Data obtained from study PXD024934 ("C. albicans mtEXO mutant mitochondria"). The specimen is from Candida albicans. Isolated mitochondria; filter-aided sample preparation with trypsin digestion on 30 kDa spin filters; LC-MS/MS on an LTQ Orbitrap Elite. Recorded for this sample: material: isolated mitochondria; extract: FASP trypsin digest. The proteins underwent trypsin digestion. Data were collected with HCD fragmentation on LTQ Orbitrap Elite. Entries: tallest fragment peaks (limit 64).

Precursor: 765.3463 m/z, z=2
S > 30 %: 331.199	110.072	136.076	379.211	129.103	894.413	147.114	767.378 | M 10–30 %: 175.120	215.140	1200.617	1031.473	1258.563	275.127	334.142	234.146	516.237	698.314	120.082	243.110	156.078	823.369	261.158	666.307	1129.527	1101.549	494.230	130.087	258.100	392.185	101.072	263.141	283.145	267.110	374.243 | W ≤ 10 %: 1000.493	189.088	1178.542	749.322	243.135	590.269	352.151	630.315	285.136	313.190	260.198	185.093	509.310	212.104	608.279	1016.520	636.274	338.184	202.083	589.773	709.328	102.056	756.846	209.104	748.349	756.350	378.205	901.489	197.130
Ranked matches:
#1 STYFHANNTN(deam)GFR, confident
Modifications: deamidation on N10
Error: +5.6 ppm
Explained intensity: 40%
Bond coverage: 9 of 12
Precursor neutral mass: 1528.678 Da
Order taken from the database: S1-T2, N8-T9, G11-F12
Assignments:
- 175.120: y1
- 379.211: y3
- 494.230: y4
- 709.328: y6
- 823.369: y7
- 894.413: y8
- 1031.473: y9
- 516.237: y9++
- 1178.542: y10
- 589.773: y10++
- 189.088: b2
- 352.151: b3
- 636.274: b5
- 334.142: b3-H2O
- 756.350: prec-H2O++
- 110.072: immonium H
- 120.082: immonium F
- 136.076: immonium Y
- 590.269: y10++ isotope
- 756.846: prec-H2O++ isotope